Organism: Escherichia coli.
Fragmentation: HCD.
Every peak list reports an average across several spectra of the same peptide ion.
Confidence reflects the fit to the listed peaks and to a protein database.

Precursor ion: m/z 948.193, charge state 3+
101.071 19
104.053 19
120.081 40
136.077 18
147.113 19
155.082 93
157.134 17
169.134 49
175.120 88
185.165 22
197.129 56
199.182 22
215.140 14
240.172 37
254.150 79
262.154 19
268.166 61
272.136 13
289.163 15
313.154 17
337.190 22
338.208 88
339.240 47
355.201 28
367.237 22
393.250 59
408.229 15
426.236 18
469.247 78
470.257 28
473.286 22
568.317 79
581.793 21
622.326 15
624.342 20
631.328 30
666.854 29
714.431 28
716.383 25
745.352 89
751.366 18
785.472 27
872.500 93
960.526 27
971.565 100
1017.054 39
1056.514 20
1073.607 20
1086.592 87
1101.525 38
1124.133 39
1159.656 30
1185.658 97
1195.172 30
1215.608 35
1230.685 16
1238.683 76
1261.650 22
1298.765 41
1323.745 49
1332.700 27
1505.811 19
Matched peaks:
- 175.120: y1+ +R
- 289.163: y2+ +N
- 473.286: y4+ +AI
- 714.431: y6+ +LQ
- 785.472: y7+ +A
- 393.250: y7++
- 872.500: y8+ +S
- 971.565: y9+ +V
- 1086.592: y10+ +D
- 1185.658: y11+ +V
- 1298.765: y12+ +I
- 960.526: y19++
- 1017.054: y20++ +L
- 1073.607: y21++ +I
- 1124.133: y22++ +T
- 1159.656: y23++ +A
- 1195.172: y24++ +A
- 1238.683: y25++ +S
- 1323.745: y27++ +GI
- 197.129: b2+ +VP
- 254.150: b3+ +G
- 367.237: b4+ +I
- 1261.650: b14+
- 272.136: y2-NH3+
- 169.134: a2+
- 339.240: a4+
- 155.082: internal-PG
- 215.140: internal-TI
- 268.166: internal-PGI
- 355.201: internal-PGIS
- 426.236: internal-PGISA
- 101.071: imm Q
Assignment: VPGISAATILGDGSVALIVDVSALQAINR with a sodium ion in place of a proton (+21.982 Da) (unlocalised)
Confidence: almost certain
Close rivals: none close
From protein: Chemotaxis protein CheA (cheA, P07363)